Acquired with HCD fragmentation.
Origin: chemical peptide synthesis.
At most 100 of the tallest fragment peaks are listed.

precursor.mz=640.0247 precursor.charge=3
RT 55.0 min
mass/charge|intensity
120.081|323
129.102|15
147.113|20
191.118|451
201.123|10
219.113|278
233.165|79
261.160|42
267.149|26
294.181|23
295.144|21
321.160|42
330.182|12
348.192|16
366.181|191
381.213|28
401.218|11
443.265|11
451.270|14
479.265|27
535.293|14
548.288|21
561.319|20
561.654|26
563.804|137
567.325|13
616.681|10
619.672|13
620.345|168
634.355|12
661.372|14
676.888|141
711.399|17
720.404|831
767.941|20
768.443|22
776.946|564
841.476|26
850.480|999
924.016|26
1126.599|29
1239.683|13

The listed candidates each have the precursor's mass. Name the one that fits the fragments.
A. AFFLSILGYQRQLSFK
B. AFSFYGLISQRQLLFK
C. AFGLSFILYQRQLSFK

It's A: AFFLSILGYQRQLSFK. Compare the matched b and y ions: 16 for A, 5 for B and 7 for C.

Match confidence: 99%
Explained peaks: 147.113 -> y1; 294.181 -> y2; 381.213 -> y3; 535.293 -> y8++; 1126.599 -> y9; 563.804 -> y9++; 1239.683 -> y10; 620.345 -> y10++; 676.888 -> y11++; 720.404 -> y12++; 776.946 -> y13++; 850.480 -> y14++; 567.325 -> y14+++; 924.016 -> y15++; 219.113 -> b2; 366.181 -> b3; 479.265 -> b4; 129.102 -> y1-H2O; 711.399 -> y12-H2O++; 767.941 -> y13-H2O++; 841.476 -> y14-H2O++; 548.288 -> b5-H2O; 661.372 -> b6-H2O; 191.118 -> a2; 451.270 -> a4; 634.355 -> prec-NH3+++; 201.123 -> int. LS; 233.165 -> int. FL-CO; 261.160 -> int. FL; 267.149 -> int. FF-CO; 295.144 -> int. FF; 330.182 -> int. FLS-H2O; 348.192 -> int. FLS; 120.081 -> immonium F; 768.443 -> y13-H2O++ iso1